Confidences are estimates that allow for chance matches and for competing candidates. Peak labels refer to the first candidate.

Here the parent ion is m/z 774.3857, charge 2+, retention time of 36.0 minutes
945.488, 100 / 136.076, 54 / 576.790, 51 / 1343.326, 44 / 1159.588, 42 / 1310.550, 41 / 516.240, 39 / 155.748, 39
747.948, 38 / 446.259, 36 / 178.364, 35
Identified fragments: 446.259 = y4, 945.488 = y9, 1159.588 = y11
Rank 1: GSLMDVGDVIDGIEK
Certainty: uncertain, 60%
Measured neutral mass: 1546.757 Da

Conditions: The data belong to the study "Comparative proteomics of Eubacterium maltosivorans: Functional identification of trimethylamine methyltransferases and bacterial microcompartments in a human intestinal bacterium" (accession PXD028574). The sample is from Eubacterium maltosivorans. Sample conditions: material: cells; medium: basal medium with 2.5 g/L peptone and 2.5 g/L yeast extract; treatment: carnitine; dose: 20 mM; time: late exponential phase. Protein digestion was performed with trypsin. For these measurements the instrument was Orbitrap Exploris 480 and fragmentation was done by HCD.